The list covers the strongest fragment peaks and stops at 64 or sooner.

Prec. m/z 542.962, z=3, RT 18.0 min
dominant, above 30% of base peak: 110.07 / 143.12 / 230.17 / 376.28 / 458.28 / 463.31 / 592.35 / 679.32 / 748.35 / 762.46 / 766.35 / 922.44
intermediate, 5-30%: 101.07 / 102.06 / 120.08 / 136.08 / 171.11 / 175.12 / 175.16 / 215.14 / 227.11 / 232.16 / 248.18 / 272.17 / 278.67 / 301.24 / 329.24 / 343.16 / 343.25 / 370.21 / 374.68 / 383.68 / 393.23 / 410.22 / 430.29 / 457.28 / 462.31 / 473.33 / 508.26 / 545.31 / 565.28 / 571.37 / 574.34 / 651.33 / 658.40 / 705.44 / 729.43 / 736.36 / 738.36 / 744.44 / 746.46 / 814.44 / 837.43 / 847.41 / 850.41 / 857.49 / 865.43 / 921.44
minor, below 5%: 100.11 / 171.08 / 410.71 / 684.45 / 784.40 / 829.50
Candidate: [+229.1629]-YN[+0.9840]GNSVGLESK[+229.1629]
Est. probability: 99%
PTMs: a TMT 6/10/11-plex tag on the N-terminus, deamidation on N2 and a TMT 6/10/11-plex tag on K11 | Molecular formula: C65[13C]8H117N15[15N]2O24 | Theoretical neutral mass: 1625.8666 Da | Explained intensity: 58% | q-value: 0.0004 | From protein: Tyrosine-protein phosphatase non-receptor type (PTPN2, A0A8V0X4H3) | Residues: 360-370 | Neutral mass: 1625.864 Da
Peak assignments:
* 102.06 = immonium E
* 136.08 = immonium Y
* 143.12 = internal GL-CO
* 171.11 = internal GL
* 230.17 = whole tag
* 232.16 = y2++
* 376.28 = y1
* 393.23 = b1
* 463.31 = y2
* 508.26 = b2
* 565.28 = b3
* 574.34 = y3-H2O
* 592.35 = y3
* 679.32 = b4
* 705.44 = y4
* 738.36 = a5
* 744.44 = y5-H2O
* 748.35 = b5-H2O
* 762.46 = y5
* 766.35 = b5
* 837.43 = a6
* 847.41 = b6-H2O
* 865.43 = b6
* 922.44 = b7

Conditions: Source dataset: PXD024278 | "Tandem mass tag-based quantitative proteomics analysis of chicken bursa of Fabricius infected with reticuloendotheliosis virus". organism=Gallus gallus. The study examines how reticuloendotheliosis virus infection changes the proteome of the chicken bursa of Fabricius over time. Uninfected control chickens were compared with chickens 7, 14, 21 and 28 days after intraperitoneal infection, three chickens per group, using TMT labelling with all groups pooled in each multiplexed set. Sample conditions: strain: specific-pathogen-free chicken; material: bursa of Fabricius; fraction: 8. Proteolysis was carried out with trypsin. The mass spectrometer used was Q Exactive Plus, with HCD as the fragmentation method.